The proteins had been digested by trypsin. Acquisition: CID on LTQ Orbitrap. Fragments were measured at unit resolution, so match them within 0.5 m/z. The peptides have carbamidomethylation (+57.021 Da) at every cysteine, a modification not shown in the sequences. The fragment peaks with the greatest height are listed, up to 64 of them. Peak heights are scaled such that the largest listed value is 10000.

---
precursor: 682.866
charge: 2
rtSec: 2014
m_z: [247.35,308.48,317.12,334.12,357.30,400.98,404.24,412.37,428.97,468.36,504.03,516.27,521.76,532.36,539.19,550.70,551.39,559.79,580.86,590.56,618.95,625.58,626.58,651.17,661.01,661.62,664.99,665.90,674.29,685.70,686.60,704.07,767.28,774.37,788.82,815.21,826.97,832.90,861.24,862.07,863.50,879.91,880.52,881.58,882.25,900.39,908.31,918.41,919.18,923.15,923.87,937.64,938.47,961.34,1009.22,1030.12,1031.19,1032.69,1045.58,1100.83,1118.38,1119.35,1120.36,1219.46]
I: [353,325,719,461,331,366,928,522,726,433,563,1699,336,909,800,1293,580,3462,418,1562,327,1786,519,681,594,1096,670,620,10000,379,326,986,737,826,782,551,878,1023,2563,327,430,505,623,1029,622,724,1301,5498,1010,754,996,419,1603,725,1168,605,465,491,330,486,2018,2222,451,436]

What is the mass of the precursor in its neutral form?
1363.717 Da, from (m/z − 1.00728) × 2.

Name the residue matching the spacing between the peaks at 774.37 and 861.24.
They sit 86.87 apart, and that matches serine (S) (residue mass 87.03).

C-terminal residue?
R = arginine.

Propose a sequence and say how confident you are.
FVSIGSLEQSAAR, 99%

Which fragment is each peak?
317.12 = y(3), 334.12 = b(3), 404.24 = y(4), 504.03 = b(5), 516.27 = y(10)^2+, 532.36 = y(5), 550.70 = y(11)-18^2+, 559.79 = y(11)^2+, 674.29 = precursor-18^2+, 774.37 = y(7), 861.24 = y(8), 862.07 = y(8) 13C, 900.39 = y(9)-18, 918.41 = y(9), 961.34 = b(9), 1118.38 = y(11), 1119.35 = b(11), 1120.36 = b(11) 13C

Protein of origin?
Cdc6-like AAA superfamily ATPase (C8U37_10230, A0A2T5IQ28), residues 230 to 242.

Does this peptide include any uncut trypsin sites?
None were missed.